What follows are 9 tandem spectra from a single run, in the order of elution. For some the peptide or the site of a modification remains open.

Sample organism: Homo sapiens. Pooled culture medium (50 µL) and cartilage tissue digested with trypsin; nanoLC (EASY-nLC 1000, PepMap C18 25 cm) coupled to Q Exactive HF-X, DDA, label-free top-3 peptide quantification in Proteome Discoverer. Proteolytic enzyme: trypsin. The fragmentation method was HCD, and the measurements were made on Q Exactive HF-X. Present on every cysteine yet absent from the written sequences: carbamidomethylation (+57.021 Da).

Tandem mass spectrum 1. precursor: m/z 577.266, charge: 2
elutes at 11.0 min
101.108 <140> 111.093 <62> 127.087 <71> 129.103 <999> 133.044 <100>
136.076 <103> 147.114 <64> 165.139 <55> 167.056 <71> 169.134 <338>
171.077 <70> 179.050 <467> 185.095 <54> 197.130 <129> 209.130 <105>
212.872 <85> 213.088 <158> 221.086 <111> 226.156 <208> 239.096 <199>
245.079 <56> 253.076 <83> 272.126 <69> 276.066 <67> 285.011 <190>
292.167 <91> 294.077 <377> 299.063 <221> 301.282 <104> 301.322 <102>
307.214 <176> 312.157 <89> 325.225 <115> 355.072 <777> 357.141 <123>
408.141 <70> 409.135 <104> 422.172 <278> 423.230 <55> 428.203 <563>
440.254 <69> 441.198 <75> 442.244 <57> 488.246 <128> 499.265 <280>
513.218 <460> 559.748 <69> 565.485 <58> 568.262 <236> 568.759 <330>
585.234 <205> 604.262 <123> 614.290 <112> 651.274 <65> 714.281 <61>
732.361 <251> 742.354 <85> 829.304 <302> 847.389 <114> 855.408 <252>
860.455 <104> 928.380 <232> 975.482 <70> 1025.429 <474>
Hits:
* KPVDEYKDC, secure, 99%
PTMs: only the fixed ones
Taxon: Homo sapiens
Order not shown by the fragments: none
Interpreted peaks:
  1025.429 y(8)
  179.050 y(1)
  513.218 y(8)²⁺
  294.077 y(2)
  169.134 internal PV-CO
  568.759 prec-H2O²⁺+i
  829.304 y(6)
  422.172 y(3)
  732.361 b(6)
  568.262 prec-H2O²⁺
  928.380 y(7)
  226.156 b(2)
  585.234 y(4)
  307.214 b(3)-H2O
  101.108 a(1)
  197.130 internal PV
  488.246 b(8)²⁺
  604.262 internal PVDEY
  325.225 b(3)
  209.130 b(2)-NH3
  860.455 b(7)
  136.076 imm Y
  133.044 imm C(cam)
  292.167 internal YK
  312.157 internal PVD
  441.198 internal PVDE
  975.482 b(8)
  408.141 internal DEY
  440.254 b(4)
  276.066 y(2)-H2O
  714.281 y(5)
  245.079 internal DE
  423.230 b(4)-NH3

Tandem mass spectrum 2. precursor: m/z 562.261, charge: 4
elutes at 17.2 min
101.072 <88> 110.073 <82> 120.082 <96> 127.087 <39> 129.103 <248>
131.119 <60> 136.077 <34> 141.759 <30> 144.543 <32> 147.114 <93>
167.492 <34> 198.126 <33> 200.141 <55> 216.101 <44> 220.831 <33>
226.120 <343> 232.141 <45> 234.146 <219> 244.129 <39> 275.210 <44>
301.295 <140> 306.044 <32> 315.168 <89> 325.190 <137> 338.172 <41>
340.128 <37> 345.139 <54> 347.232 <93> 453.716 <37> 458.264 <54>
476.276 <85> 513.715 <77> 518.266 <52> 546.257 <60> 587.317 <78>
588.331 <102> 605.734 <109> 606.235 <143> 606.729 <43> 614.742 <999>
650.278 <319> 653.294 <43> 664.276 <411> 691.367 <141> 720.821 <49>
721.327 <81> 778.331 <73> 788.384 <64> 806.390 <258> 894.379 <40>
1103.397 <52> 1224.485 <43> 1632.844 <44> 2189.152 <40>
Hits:
* KAN[Deamidated]DESNEHSDVIDSQELSK, probable, 85%
* KANDESN[Deamidated]EHSDVIDSQELSK, outside chance, 10%
PTMs: deamidation on N3
Taxon: Homo sapiens
Order not shown by the fragments: K1-A2, D4-H9, S10-D11, S15-Q16
Interpreted peaks, assuming the first:
  614.742 b(11)²⁺
  664.276 b(12)²⁺
  806.390 y(7)
  129.103 y(1)-H2O
  234.146 y(2)
  606.235 b(11)-NH3²⁺
  691.367 y(6)
  605.734 b(11)-H2O²⁺
  147.114 y(1)
  347.232 y(3)
  315.168 b(3)
  101.072 imm Q
  476.276 y(4)
  110.073 imm H
  721.327 b(13)²⁺+i
  513.715 b(9)²⁺
  778.331 b(14)²⁺
  788.384 y(7)-H2O
  200.141 b(2)
  458.264 y(4)-H2O
  720.821 b(13)²⁺
  216.101 internal SQ
  340.128 internal HSD

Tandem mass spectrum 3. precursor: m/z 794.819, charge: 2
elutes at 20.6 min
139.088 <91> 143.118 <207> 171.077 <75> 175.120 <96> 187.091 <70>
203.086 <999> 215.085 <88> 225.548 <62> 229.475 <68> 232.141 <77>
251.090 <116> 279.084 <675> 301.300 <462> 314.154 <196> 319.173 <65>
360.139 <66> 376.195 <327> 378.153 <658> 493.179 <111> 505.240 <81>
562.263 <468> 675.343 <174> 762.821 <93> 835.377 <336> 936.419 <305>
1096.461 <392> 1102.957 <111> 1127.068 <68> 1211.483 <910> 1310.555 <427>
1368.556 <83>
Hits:
* M[Oxidation]MVDCTCLGEGSGR, favoured, 65%
* MM[Oxidation]VDCTCLGEGSGR, outside chance, 35%
Taxon: Homo sapiens
Interpreted peaks, assuming the first:
  1211.483 y(11)
  279.084 b(2)
  378.153 b(3)
  562.263 y(6)
  1310.555 y(12)
  1096.461 y(10)
  835.377 y(8)
  376.195 y(4)
  936.419 y(9)
  314.154 b(3)-CH4SO
  675.343 y(7)
  251.090 a(2)
  493.179 b(4)
  175.120 y(1)
  762.821 prec-CH4SO²⁺
  215.085 b(2)-CH4SO
  505.240 y(5)
  232.141 y(2)
  360.139 b(3)-H2O
  319.173 y(3)

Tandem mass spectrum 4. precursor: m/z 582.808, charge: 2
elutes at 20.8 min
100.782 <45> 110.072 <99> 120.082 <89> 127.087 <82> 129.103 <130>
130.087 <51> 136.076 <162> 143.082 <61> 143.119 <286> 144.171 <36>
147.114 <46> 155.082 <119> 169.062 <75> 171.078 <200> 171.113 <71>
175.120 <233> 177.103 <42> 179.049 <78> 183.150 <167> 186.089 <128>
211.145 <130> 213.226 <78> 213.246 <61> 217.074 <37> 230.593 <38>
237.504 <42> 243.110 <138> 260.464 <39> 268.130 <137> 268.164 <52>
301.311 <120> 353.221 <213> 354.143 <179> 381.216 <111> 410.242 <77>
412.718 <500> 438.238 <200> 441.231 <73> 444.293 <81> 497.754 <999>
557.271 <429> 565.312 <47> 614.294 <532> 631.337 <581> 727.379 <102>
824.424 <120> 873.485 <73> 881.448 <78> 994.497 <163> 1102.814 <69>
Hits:
* GLP[Oxidation]GPLGPP[Oxidation]GDR, favoured, 70%
Interpreted peaks:
  497.754 y(10)²⁺
  614.294 y(6)
  412.718 y(8)²⁺
  557.271 y(5)
  143.119 a(2)
  175.120 y(1)
  438.238 b(5)
  171.078 internal P[Oxidation]G
  183.150 internal PL-CO
  994.497 y(10)
  268.130 internal P[Oxidation]GP
  211.145 internal PL
  824.424 y(8)
  155.082 internal GP
  381.216 internal LP[Oxidation]GP
  727.379 y(7)
  127.087 internal GP-CO
  881.448 y(9)
  410.242 a(5)
  441.231 y(9)²⁺
  171.113 b(2)
  143.082 internal P[Oxidation]G-CO

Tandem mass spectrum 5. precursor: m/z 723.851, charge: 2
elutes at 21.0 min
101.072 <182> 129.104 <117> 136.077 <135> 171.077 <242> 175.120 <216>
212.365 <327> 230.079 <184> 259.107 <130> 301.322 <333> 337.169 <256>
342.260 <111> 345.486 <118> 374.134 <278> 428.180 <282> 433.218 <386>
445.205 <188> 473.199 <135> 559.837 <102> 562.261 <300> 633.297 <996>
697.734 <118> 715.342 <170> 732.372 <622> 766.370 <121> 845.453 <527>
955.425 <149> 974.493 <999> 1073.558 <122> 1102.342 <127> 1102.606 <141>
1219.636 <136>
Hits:
* GSNDVELVAEGNSR, secure, 99%
PTMs: none
Taxon: Homo sapiens
Order not shown by the fragments: G1-N3, G11-S13
Interpreted peaks:
  974.493 y(9)
  633.297 y(6)
  732.372 y(7)
  845.453 y(8)
  433.218 y(4)
  562.261 y(5)
  374.134 b(4)
  175.120 y(1)
  445.205 a(5)
  230.079 internal ND
  715.342 prec-NH3²⁺
  473.199 b(5)
  259.107 b(3)
  1073.558 y(10)

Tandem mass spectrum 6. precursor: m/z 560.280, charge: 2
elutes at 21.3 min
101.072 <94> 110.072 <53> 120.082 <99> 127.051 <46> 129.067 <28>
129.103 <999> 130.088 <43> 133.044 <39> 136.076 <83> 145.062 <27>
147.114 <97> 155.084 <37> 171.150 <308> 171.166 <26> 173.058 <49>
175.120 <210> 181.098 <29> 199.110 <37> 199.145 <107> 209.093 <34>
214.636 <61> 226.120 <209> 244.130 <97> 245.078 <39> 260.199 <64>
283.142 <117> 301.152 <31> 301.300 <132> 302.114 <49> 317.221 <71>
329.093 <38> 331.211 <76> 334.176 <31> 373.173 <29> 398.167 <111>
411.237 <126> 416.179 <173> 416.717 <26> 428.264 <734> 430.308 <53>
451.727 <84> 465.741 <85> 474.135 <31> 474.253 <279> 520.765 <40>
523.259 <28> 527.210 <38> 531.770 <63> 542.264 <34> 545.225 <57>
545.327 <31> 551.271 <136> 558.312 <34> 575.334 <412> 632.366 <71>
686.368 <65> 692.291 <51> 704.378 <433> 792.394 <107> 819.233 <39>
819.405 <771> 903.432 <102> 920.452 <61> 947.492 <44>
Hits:
* GDKDEFPGVR, secure, 99%
PTMs: none
Taxon: Homo sapiens
Order not shown by the fragments: G8-V9
Interpreted peaks:
  819.405 y(7)
  428.264 y(4)
  704.378 y(6)
  575.334 y(5)
  474.253 y(8)²⁺
  175.120 y(1)
  416.179 b(4)
  551.271 prec-H2O²⁺
  411.237 y(4)-NH3
  283.142 b(3)-H2O
  398.167 b(4)-H2O
  120.082 imm F
  244.130 internal DK
  465.741 y(8)-NH3²⁺
  331.211 y(3)
  686.368 y(6)-H2O
  531.770 y(9)²⁺
  545.225 b(5)
  692.291 b(6)
  173.058 b(2)
  947.492 y(8)
  245.078 internal DE
  527.210 b(5)-H2O
  155.084 internal PG
  558.312 y(5)-NH3
  301.152 b(3)
  373.173 internal KDE
  523.259 y(9)-NH3²⁺
  145.062 a(2)

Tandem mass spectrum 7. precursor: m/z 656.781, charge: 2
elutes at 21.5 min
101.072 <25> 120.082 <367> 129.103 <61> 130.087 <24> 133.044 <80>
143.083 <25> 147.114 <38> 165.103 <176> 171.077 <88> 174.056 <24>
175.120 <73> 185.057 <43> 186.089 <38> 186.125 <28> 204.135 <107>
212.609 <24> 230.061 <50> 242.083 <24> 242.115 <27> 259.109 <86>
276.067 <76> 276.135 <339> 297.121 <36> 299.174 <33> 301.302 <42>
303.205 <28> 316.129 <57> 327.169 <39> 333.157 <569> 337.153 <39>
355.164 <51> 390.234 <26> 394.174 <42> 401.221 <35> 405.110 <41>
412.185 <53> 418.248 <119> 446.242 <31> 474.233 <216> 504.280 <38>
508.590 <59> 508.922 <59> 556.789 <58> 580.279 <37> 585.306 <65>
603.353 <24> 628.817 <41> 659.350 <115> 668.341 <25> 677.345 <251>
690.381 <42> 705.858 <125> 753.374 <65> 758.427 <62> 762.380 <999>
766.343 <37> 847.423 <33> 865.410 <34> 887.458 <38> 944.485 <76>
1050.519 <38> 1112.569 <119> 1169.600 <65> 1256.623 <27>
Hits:
* CDEW[Dioxidation]SVNSVGK, uncertain, 40%
Interpreted peaks:
  204.135 y(2)
  133.044 a(1)
  276.067 b(2)
  129.103 y(1)-H2O
  690.381 y(7)
  405.110 b(3)
  147.114 y(1)
  504.280 y(5)
  186.125 y(2)-H2O
  303.205 y(3)
  390.234 y(4)
  603.353 y(6)
  130.087 y(1)-NH3

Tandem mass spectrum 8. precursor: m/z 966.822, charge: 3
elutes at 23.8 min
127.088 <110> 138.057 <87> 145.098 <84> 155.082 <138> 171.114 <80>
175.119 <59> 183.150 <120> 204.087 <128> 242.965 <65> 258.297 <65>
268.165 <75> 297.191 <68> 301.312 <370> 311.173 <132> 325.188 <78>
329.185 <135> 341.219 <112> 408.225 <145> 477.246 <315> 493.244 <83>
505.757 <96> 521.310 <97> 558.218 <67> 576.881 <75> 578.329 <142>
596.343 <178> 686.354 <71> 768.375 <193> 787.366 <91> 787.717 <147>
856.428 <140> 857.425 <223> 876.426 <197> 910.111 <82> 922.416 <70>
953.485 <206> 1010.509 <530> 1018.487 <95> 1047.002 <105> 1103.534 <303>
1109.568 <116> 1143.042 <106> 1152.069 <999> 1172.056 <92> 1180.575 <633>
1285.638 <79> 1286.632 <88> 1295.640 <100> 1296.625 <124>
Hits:
* GLTGPIGPP[Oxidation]GP[Oxidation]AGANGEKGEVGPP[Oxidation]GPAGSAGAR, uncertain, 40%
Interpreted peaks:
  1152.069 y(26)²⁺
  1180.575 y(27)²⁺
  1010.509 y(12)
  477.246 y(11)²⁺
  1103.534 y(25)²⁺
  953.485 y(11)
  768.375 y(17)-NH3²⁺
  596.343 b(7)
  408.225 b(5)-H2O
  578.329 b(7)-H2O
  856.428 y(10)
  155.082 internal GP
  329.185 b(4)
  311.173 b(4)-H2O
  1109.568 y(13)
  127.088 internal GP-CO
  1143.042 y(26)-H2O²⁺
  1047.002 y(24)²⁺
  1295.640 y(15)
  521.310 b(6)-H2O
  505.757 y(12)²⁺
  1018.487 y(23)²⁺
  1172.056 y(27)-NH3²⁺
  493.244 internal PP[Oxidation]GPAG
  171.114 b(2)
  1285.638 y(29)²⁺
  325.188 internal GPIG
  268.165 internal GPI
  686.354 y(8)
  175.119 y(1)

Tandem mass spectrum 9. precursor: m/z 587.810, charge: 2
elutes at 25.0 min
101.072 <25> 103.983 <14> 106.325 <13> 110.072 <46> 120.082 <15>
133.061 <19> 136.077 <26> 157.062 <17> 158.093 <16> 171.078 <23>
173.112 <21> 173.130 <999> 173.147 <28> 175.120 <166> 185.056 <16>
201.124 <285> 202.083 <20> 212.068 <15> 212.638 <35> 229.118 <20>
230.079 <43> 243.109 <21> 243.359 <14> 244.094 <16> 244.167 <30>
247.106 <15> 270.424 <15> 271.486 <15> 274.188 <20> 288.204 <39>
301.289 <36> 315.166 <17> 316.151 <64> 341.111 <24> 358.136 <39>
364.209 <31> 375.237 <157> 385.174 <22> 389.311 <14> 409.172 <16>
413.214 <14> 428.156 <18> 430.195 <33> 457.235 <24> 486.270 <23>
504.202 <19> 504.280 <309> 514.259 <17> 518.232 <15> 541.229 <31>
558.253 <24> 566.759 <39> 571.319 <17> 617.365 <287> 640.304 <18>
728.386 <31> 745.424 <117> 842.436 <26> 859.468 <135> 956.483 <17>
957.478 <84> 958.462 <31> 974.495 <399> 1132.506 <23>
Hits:
* SLN[Deamidated]NQIESIR, secure, 99%
PTMs: deamidation on N3
Taxon: Homo sapiens
Order not shown by the fragments: S1-L2
Interpreted peaks:
  173.130 a(2)
  974.495 y(8)
  504.280 y(4)
  617.365 y(5)
  201.124 b(2)
  175.120 y(1)
  375.237 y(3)
  859.468 y(7)
  745.424 y(6)
  316.151 b(3)
  230.079 internal N[Deamidated]N
  288.204 y(2)
  358.136 internal N[Deamidated]NQ
  430.195 b(4)
  364.209 y(6)-H2O²⁺
  541.229 b(5)-NH3
  842.436 y(7)-NH3
  101.072 imm Q
  558.253 b(5)
  486.270 y(4)-H2O
  243.109 internal NQ
  229.118 internal LN[Deamidated]
  202.083 internal N[Deamidated]N-CO
  956.483 y(8)-H2O
  158.093 y(1)-NH3